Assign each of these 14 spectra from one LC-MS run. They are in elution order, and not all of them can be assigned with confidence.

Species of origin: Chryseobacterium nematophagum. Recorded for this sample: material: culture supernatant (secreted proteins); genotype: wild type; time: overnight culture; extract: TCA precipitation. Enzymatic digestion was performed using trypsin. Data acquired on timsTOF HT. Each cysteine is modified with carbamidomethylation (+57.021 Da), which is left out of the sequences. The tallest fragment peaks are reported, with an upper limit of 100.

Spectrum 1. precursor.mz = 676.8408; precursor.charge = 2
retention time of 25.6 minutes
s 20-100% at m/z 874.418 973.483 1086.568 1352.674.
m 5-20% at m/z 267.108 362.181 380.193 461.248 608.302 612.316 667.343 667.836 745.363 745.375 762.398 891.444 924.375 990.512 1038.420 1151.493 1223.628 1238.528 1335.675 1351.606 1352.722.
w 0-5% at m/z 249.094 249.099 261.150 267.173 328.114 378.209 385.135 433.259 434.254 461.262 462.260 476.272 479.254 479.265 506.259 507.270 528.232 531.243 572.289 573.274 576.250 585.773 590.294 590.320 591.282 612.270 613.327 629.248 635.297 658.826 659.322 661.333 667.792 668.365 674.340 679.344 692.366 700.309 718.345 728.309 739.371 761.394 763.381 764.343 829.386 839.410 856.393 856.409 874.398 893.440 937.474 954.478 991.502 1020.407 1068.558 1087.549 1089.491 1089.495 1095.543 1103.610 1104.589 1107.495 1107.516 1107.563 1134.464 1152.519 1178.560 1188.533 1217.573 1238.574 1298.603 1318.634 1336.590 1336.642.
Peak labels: 476.27 = y4 | 674.34 = y6 | 745.38 = y7 | 874.42 = y8 | 973.48 = y9 | 1086.57 = y10 | 1223.63 = y11 | 612.32 = y11^2+ | 267.11 = b2 | 380.19 = b3 | 479.27 = b4 | 608.30 = b5 | 679.34 = b6 | 1107.50 = b10 | 856.41 = y8-H2O | 1068.56 = y10-H2O | 249.10 = b2-H2O | 362.18 = b3-H2O | 461.25 = b4-H2O | 590.29 = b5-H2O | 661.33 = b6-H2O | 1089.49 = b10-H2O | 667.84 = prec-H2O^2+ | 1352.67 = prec | 328.11 = int(N[-17.0265]TE)
Peptide call: EHLVEATN[-17.0265]TEVK (weak, 55%); else other (weak, 45%)

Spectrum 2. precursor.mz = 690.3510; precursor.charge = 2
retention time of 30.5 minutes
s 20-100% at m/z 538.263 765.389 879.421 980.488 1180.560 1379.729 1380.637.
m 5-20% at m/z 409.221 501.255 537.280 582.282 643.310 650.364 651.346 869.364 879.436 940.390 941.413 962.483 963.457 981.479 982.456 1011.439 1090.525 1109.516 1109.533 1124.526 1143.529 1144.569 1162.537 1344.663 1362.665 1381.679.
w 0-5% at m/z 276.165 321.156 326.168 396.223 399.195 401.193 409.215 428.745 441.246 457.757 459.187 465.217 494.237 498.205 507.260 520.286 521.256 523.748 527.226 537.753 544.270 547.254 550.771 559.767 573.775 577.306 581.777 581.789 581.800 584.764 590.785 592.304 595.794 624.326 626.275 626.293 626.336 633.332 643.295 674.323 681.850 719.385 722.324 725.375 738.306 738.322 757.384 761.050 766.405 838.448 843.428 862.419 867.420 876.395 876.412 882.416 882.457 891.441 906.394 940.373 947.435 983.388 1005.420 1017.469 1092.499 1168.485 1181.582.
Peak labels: 409.22 = y3 | 537.28 = y4 | 650.36 = y5 | 765.39 = y6 | 879.44 = y7 | 980.49 = y8 | 843.43 = b8 | 321.16 = y2-NH3 | 633.33 = y5-NH3 | 963.46 = y8-NH3 | 1090.53 = y9-H2O | 581.78 = y10-NH3^2+ | 459.19 = int(QTNN[+0.9840]) | 582.28 = y10-NH3^2+ 13C
Peptide call: SLAQTNN[+0.9840]IQAYR (moderate, 70%); else SLAQTNNIQ[+0.9840]AYR (very weak, 25%)

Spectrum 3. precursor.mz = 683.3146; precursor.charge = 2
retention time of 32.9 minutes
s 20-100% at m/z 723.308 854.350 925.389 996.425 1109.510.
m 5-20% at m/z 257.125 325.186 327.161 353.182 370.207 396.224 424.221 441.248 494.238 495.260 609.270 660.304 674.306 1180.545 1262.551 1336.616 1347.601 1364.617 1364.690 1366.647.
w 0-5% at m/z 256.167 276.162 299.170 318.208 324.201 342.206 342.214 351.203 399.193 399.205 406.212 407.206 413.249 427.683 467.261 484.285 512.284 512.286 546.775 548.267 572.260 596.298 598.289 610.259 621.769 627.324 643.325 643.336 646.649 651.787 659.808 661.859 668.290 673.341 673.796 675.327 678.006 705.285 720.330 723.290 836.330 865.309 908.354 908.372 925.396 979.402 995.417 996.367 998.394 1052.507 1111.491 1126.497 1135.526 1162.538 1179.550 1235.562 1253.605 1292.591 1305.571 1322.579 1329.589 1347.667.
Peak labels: 407.21 = y3 | 494.24 = y4 | 609.27 = y5 | 723.31 = y6 | 854.35 = y7 | 427.68 = y7^2+ | 925.39 = y8 | 996.43 = y9 | 1109.51 = y10 | 1180.55 = y11 | 257.13 = b3 | 370.21 = b4 | 441.25 = b5 | 512.28 = b6 | 643.33 = b7 | 836.33 = y7-H2O | 908.35 = y8-NH3 | 979.40 = y9-NH3 | 1162.54 = y11-H2O | 353.18 = b4-NH3 | 424.22 = b5-NH3 | 495.26 = b6-NH3 | 342.21 = a4 | 413.25 = a5 | 484.29 = a6 | 674.31 = prec-H2O^2+ | 256.17 = int(ALA) | 299.17 = int(NAL)
Peptide call: ANALAAMNN[+0.9840]SMTR (strong, 95%)

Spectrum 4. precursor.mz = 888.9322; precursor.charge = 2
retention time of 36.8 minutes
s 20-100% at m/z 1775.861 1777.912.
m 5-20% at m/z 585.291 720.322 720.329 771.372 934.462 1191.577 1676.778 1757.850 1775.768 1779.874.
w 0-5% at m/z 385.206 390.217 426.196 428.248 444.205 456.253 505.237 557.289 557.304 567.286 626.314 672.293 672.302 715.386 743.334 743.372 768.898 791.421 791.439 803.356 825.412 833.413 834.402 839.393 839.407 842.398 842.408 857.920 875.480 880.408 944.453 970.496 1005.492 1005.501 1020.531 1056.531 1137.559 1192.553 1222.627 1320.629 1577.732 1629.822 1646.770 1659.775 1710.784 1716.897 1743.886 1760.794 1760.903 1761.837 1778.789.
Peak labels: 390.22 = y3 | 505.24 = y4 | 720.33 = y6 | 833.41 = y7 | 934.46 = y8 | 1005.49 = y9 | 1191.58 = y10 | 1320.63 = y11 | 1676.78 = y15 | 385.21 = b4 | 456.25 = b5 | 585.29 = b6 | 771.37 = b7 | 842.41 = b8 | 1056.53 = b10 | 1659.78 = y15-NH3 | 567.29 = b6-H2O | 743.37 = a7 | 1775.86 = prec
Peptide call: VPTSAEWATLNTN[+0.9840]NTR with an M+1 precursor (strong, 85%); else other (very weak, 15%)

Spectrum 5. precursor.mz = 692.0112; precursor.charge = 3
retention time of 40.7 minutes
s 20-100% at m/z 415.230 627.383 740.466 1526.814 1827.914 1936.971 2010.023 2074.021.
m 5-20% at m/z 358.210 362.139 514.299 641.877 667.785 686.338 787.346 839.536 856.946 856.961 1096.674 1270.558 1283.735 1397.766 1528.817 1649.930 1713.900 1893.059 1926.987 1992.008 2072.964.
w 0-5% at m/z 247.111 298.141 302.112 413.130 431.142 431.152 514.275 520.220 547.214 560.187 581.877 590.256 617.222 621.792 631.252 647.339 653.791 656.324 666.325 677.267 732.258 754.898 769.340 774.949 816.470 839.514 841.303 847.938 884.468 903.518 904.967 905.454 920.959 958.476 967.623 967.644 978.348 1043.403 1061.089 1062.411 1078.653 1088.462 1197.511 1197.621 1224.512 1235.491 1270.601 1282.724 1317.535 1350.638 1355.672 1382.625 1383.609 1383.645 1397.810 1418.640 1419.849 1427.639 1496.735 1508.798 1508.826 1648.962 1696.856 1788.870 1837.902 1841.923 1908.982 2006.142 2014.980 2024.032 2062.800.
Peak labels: 358.21 = y3 | 415.23 = y4 | 514.30 = y5 | 627.38 = y6 | 740.47 = y7 | 839.54 = y8 | 967.62 = y9 | 1096.67 = y10 | 641.88 = y12^2+ | 1397.77 = y13 | 1526.81 = y14 | 856.95 = y15^2+ | 1827.91 = y16 | 1926.99 = y17 | 247.11 = b2 | 362.14 = b3 | 677.27 = b5 | 978.35 = b8 | 1235.49 = b10 | 667.79 = b11^2+ | 1078.65 = y10-H2O | 1508.80 = y14-H2O | 754.90 = y14-H2O^2+ | 847.94 = y15-H2O^2+ | 905.45 = y16-H2O^2+ | 1908.98 = y17-H2O | 298.14 = b3-CH4SO | 1043.40 = b9-CH4SO | 1270.56 = b11-CH4SO | 1317.54 = b11-NH3 | 1383.65 = b12-CH4SO | 1496.74 = b13-CH4SO | 686.34 = prec-NH3^3+ | 2074.02 = prec | 302.11 = int(DW) | 431.14 = int(Q[+0.9840]DGE)
Peptide call: M[+15.9949]VDWQ[+0.9840]DGEEKVIIVGPNK (very strong, 98%)

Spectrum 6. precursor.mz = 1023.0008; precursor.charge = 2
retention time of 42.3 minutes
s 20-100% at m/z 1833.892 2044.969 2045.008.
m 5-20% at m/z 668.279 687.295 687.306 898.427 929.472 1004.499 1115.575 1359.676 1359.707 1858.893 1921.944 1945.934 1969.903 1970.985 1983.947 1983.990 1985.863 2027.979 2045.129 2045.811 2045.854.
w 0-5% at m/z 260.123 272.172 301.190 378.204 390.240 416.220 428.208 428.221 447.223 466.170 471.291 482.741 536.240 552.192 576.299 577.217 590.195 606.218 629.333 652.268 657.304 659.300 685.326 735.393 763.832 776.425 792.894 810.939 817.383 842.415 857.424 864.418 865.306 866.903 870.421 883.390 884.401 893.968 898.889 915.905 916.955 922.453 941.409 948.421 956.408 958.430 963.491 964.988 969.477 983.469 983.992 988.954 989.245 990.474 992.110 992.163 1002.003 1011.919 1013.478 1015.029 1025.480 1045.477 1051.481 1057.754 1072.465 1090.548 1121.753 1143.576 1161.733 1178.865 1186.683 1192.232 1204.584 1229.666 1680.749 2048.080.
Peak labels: 272.17 = y2 | 776.43 = y6 | 1090.55 = y10 | 1359.68 = y13 | 1858.89 = y18 | 1945.93 = y19 | 884.40 = b9 | 1143.58 = y11-H2O | 864.42 = y17-NH3^2+
Peptide call: VSNNN[+0.9840]GVPTADAGADYIIPR (very weak, 25%); else other (moderate, 75%)

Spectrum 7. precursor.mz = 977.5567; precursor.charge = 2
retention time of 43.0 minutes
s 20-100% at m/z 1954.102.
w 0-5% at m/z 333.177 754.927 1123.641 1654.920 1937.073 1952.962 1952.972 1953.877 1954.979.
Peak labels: 333.18 = y3 | 1654.92 = y15 | 1123.64 = b10 | 754.93 = b14^2+ | 1954.10 = prec
Peptide call: ISVITINRPESLNALN[+0.9840]AK (weak, 50%); else other (weak, 50%)

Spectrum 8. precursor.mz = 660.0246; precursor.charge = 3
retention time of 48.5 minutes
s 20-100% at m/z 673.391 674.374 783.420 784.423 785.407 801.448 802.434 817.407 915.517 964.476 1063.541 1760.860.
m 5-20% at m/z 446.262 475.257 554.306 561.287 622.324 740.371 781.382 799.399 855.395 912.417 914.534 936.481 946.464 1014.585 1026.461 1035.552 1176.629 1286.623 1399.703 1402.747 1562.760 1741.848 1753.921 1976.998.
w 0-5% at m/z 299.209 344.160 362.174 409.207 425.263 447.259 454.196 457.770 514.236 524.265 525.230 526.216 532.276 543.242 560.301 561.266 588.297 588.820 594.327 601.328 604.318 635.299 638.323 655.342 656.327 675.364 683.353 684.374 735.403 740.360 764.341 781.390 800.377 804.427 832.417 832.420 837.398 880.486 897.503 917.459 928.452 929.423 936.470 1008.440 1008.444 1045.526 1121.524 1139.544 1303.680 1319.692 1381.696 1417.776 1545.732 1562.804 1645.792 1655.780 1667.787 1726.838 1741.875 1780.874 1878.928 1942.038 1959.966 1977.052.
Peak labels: 446.26 = y4 | 561.29 = y5 | 674.37 = y6 | 802.43 = y7 | 915.52 = y8 | 1014.59 = y9 | 299.21 = b3 | 601.33 = b6 | 817.41 = b8 | 409.21 = b8^2+ | 964.48 = b9 | 1063.54 = b10 | 532.28 = b10^2+ | 1176.63 = b11 | 588.82 = b11^2+ | 1417.78 = b13 | 784.42 = y7-H2O | 785.41 = y7-NH3 | 897.50 = y8-H2O | 684.37 = b7-H2O | 799.40 = b8-H2O | 800.38 = b8-NH3 | 946.46 = b9-H2O | 1045.53 = b10-H2O | 936.48 = a9 | 1035.55 = a10 | 362.17 = int(DFV) | 475.26 = int(DFVI)
Peptide call: KAVNTSTDFVIQLDN[+0.9840]AIK (strong, 95%)

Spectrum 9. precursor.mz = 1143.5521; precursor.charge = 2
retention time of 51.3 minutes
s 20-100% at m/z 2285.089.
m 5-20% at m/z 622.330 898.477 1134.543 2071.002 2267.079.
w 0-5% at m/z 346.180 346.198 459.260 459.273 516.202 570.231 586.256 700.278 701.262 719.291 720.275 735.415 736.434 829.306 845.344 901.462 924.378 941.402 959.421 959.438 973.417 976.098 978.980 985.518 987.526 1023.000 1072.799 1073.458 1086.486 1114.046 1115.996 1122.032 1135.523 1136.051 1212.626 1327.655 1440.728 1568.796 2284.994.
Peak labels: 346.18 = y3 | 459.27 = y4 | 622.33 = y5 | 735.42 = y6 | 898.48 = y7 | 985.52 = y8 | 1212.63 = y10 | 1327.66 = y11 | 1440.73 = y12 | 1568.80 = y13 | 2071.00 = y18 | 516.20 = b5 | 959.42 = b9 | 700.28 = b7-H2O | 701.26 = b7-NH3 | 829.31 = b8-NH3 | 941.40 = b9-H2O | 1134.54 = prec-H2O^2+
Peptide call: NTN[+0.9840]GQAMQIDNLSYIYLGNR (weak, 45%); else NTNGQ[+0.9840]AMQIDNLSYIYLGNR (weak, 40%); else other (very weak, 15%)

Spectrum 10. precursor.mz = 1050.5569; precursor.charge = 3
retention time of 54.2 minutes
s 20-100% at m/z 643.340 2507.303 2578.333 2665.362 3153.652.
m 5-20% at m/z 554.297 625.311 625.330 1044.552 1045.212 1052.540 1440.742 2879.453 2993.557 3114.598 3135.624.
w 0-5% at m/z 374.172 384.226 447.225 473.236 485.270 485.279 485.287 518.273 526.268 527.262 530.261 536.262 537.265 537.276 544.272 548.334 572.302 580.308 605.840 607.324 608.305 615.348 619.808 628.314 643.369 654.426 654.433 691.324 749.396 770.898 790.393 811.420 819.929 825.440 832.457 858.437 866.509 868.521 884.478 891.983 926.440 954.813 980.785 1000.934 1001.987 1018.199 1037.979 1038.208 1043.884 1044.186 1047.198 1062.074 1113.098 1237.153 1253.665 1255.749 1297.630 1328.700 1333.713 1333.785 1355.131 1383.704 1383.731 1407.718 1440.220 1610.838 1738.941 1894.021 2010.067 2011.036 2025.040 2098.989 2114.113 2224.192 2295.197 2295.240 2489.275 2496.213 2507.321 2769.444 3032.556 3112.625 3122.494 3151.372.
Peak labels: 654.43 = y6 | 866.51 = y8 | 548.33 = y10^2+ | 605.84 = y11^2+ | 749.40 = y14^2+ | 2010.07 = y19 | 1062.07 = y20^2+ | 2224.19 = y21 | 2295.24 = y22 | 2507.30 = y24 | 2578.33 = y25 | 2665.36 = y26 | 1383.70 = y27^2+ | 1440.74 = y28^2+ | 2993.56 = y29 | 384.23 = b4 | 485.27 = b5 | 572.30 = b6 | 643.34 = b7 | 926.44 = b10 | 2496.21 = b25 | 2489.28 = y24-H2O | 3032.56 = y30-H2O | 554.30 = b6-H2O | 625.33 = b7-H2O | 615.35 = a7 | 1044.55 = prec-H2O^3+
Peptide call: VGINTSAPDATLDIVANTADN[+0.9840]TKPDGLLVPR (strong, 95%)

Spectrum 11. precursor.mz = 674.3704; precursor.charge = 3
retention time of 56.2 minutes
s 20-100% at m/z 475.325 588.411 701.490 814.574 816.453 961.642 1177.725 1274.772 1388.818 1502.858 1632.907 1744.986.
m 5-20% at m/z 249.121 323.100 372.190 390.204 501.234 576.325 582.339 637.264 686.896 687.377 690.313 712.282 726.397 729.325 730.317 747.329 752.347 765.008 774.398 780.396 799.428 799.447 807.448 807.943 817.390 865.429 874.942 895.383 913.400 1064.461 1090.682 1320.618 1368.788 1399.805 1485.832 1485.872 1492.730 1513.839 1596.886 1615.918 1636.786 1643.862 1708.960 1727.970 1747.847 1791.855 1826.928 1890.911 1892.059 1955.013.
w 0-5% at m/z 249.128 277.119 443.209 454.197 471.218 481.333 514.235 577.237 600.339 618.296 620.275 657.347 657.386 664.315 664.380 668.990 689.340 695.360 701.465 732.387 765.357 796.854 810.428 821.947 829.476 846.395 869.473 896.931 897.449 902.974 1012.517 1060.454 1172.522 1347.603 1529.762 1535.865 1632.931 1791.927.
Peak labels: 475.33 = y4 | 588.41 = y5 | 701.49 = y6 | 814.57 = y7 | 961.64 = y8 | 481.33 = y8^2+ | 1090.68 = y9 | 1177.73 = y10 | 1274.77 = y11 | 1388.82 = y12 | 1502.86 = y13 | 816.45 = y14^2+ | 1744.99 = y15 | 1892.06 = y16 | 277.12 = b2 | 390.20 = b3 | 747.33 = b6 | 1060.45 = b9 | 1320.62 = b11 | 1485.83 = y13-NH3 | 807.45 = y14-H2O^2+ | 807.94 = y14-NH3^2+ | 1727.97 = y15-NH3 | 372.19 = b3-H2O | 501.23 = b4-H2O | 729.33 = b6-H2O | 730.32 = b6-NH3 | 913.40 = b8-H2O | 1529.76 = b13-NH3 | 249.12 = a2 | 471.22 = int(LQ[+0.9840]NN)
Peptide call: EFLQ[+0.9840]NNPSEFILLSIKK (strong, 95%)

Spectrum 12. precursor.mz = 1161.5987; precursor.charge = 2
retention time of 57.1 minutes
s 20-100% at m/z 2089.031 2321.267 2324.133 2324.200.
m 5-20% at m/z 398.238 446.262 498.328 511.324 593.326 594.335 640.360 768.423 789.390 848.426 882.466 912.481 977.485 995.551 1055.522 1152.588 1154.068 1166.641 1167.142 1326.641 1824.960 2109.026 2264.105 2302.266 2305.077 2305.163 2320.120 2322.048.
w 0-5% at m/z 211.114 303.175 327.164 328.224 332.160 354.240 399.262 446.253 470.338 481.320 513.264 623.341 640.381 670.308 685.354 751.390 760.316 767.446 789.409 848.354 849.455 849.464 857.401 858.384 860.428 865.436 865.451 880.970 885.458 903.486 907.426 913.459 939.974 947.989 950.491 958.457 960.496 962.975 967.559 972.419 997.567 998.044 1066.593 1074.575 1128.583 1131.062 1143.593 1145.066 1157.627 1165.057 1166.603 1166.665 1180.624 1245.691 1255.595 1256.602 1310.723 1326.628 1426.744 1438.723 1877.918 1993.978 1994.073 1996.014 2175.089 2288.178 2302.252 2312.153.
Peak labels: 446.26 = y4 | 593.33 = y5 | 849.46 = y7 | 1255.60 = y10 | 1326.63 = y11 | 2109.03 = y18 | 398.24 = b4 | 511.32 = b5 | 640.36 = b6 | 768.42 = b7 | 882.47 = b8 | 995.55 = b9 | 1066.59 = b10 | 1180.62 = b11 | 2175.09 = b19 | 623.34 = b6-NH3 | 751.39 = b7-NH3 | 865.44 = b8-NH3 | 967.56 = a9 | 1152.59 = prec-NH3^2+ | 594.34 = y5 13C | 1256.60 = y10 13C
Peptide call: VLNALQ[+0.9840]QNIANYEQQFGEIK with an M+1 precursor (moderate, 70%); else other (very weak, 30%)

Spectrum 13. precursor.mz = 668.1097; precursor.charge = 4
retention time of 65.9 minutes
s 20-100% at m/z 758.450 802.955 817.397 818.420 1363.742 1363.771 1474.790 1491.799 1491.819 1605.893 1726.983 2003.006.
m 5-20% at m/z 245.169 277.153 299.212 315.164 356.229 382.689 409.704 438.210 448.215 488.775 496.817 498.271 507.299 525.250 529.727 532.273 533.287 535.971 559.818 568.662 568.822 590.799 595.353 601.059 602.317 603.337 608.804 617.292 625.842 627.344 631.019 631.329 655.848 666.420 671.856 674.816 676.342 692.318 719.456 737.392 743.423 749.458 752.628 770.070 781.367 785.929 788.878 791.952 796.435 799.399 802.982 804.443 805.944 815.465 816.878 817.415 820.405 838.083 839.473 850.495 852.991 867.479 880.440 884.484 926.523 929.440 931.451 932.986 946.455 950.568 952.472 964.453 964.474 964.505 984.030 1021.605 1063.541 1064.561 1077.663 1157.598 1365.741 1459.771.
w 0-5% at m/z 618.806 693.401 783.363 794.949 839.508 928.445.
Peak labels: 595.35 = y5 | 950.57 = y8 | 1021.61 = y9 | 625.84 = y11^2+ | 1363.77 = y12 | 498.27 = y13^3+ | 1605.89 = y14 | 535.97 = y14^3+ | 852.99 = y15^2+ | 926.52 = y16^2+ | 984.03 = y17^2+ | 299.21 = b3 | 817.40 = b8 | 964.47 = b9 | 1063.54 = b10 | 532.27 = b10^2+ | 559.82 = y10-NH3^2+ | 1474.79 = y13-H2O | 799.40 = b8-H2O | 946.46 = b9-H2O | 356.23 = int(IKN)
Peptide call: KAVNTSTDFVIQ[+0.9840]LDNAIKNSYVVK with an M+1 precursor (moderate, 65%); else KAVNTSTDFVIQLDN[+0.9840]AIKNSYVVK with an M+1 precursor (very weak, 25%)

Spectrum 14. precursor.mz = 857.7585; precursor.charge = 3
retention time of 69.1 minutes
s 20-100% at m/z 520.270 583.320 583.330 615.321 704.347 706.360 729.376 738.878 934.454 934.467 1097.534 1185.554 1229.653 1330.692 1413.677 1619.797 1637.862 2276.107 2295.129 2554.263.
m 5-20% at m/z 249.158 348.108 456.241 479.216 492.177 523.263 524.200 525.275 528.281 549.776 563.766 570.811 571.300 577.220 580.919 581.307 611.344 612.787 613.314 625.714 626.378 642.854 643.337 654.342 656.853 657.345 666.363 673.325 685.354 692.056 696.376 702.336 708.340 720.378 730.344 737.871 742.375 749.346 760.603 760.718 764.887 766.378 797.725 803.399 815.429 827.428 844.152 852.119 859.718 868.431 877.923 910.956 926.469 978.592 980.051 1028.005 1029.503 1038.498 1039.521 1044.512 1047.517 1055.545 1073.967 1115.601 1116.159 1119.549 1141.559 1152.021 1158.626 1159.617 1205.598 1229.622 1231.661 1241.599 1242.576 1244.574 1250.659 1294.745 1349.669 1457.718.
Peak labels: 520.27 = y5 | 706.36 = y6 | 934.47 = y8 | 1097.53 = y9 | 1241.60 = y11 | 1413.68 = y13 | 1119.55 = y21^2+ | 2295.13 = y22 | 702.34 = b7 | 815.43 = b8 | 1158.63 = b11 | 1229.65 = b12 | 1330.69 = b13 | 612.79 = y11-NH3^2+ | 926.47 = b9-H2O | 1141.56 = b11-NH3 | 1457.72 = b15-NH3 | 1619.80 = b16-H2O | 249.16 = a2 | 479.22 = int(SYDI)
Peptide call: YLGPN[+0.9840]GVLQ[+0.9840]TLATGSYDIWANTSK (strong, 85%); else other (very weak, 15%)